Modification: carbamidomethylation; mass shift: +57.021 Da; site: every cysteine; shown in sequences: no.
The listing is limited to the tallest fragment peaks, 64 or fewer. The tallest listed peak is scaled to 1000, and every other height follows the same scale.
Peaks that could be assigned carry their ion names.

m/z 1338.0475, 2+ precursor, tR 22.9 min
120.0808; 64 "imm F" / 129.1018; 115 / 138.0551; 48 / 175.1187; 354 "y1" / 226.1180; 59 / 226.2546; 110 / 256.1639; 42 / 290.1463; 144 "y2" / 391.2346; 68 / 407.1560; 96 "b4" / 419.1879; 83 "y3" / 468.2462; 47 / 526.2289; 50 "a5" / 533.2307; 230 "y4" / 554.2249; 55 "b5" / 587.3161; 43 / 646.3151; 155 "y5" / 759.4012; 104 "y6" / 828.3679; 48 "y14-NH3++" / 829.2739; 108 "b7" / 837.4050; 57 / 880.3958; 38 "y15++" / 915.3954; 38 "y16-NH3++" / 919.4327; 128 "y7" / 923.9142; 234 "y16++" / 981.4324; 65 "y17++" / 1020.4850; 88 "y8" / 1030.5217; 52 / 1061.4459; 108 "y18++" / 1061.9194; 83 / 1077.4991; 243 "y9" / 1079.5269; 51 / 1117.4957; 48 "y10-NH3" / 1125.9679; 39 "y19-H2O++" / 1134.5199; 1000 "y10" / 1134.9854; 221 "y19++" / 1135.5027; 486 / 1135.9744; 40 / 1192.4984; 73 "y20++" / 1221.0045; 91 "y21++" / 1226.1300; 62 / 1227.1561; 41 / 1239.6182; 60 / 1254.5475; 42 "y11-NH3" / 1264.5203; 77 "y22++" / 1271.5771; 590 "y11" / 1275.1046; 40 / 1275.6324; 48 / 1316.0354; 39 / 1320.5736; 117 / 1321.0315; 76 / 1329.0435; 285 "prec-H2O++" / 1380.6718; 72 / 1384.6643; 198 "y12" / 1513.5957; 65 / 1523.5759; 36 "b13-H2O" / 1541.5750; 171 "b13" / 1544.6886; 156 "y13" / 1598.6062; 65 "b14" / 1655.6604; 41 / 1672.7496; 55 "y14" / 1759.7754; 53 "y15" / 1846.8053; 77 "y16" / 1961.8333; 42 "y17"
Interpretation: FSGDFCDSSQCLHGGTCLLNEDR (prob. 0.99)
Chemical formula: C108H163N33O41S3; Precursor error: -1.6 ppm; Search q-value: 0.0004; Observed mass: 2674.080 Da; Specificity: one end was not made by the enzyme; Order taken from the database: none

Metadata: Proteolysis: trypsin. Which instrument? Orbitrap Exploris 480.